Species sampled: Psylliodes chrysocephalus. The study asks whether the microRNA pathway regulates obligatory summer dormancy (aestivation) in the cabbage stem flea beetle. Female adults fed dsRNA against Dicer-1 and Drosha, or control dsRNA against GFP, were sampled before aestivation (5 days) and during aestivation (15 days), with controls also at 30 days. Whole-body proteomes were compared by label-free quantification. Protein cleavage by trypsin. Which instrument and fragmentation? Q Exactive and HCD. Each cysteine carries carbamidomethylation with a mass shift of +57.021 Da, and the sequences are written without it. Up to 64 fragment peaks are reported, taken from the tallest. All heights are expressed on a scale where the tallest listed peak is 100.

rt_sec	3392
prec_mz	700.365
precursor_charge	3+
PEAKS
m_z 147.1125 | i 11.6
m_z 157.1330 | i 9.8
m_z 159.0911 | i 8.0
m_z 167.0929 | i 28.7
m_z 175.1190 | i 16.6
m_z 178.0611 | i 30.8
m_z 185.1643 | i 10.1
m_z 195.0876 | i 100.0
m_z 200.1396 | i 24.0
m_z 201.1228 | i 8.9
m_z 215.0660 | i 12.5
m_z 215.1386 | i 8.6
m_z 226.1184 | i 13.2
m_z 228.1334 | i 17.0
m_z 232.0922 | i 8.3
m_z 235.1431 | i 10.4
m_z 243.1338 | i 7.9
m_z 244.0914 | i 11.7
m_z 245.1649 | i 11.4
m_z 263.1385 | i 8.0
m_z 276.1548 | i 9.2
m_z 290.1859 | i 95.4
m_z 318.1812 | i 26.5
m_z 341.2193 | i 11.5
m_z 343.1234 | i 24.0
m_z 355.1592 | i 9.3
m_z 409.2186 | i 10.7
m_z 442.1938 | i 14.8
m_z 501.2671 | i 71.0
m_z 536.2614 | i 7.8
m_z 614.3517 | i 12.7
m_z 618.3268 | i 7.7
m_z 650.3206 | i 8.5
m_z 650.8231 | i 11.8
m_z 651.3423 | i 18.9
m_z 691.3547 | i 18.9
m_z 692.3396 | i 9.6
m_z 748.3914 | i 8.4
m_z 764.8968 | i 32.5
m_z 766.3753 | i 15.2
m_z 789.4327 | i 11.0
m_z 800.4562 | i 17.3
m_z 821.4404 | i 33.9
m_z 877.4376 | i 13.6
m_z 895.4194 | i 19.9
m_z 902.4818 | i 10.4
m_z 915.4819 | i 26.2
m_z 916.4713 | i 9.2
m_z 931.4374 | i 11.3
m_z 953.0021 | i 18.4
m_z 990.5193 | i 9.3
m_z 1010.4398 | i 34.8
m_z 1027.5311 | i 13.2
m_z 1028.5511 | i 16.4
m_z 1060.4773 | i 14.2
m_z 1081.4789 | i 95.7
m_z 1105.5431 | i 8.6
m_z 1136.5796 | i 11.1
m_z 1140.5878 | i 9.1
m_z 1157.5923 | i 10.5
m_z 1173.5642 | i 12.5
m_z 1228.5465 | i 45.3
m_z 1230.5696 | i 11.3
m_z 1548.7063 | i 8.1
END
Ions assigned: y1 = 147.11, a2 = 167.09, b2 = 195.09, y2 = 276.15, internal PQE = 355.16, y4 = 501.27, b9^2 = 536.26, y5 = 614.35, b11^2 = 650.32, b11^2 M+1 = 650.82, b12-NH3^2 = 691.35, y7 = 800.46, y8 = 915.48, y16^2 = 953.00, y9 = 1028.55, y10-NH3 = 1140.59, y10 = 1157.59
Hits:
1. GHPFKDFLELDVSLPQEK | 99%
Mods: none; Formula: C97H147N23O29; Calculated monoisotopic mass: 2098.0735 Da; Intensity explained: 31%; Bond coverage: 9 of 17; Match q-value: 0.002; Protein match: Reticulon-like protein (PSYICH_LOCUS14001, A0A9P0GMG5); Organism: Psylliodes chrysocephalus; Termini: one end was not made by the enzyme; Order not fixed by the main ion series: G1-H2, P3-L8, V12-S13, P15-Q16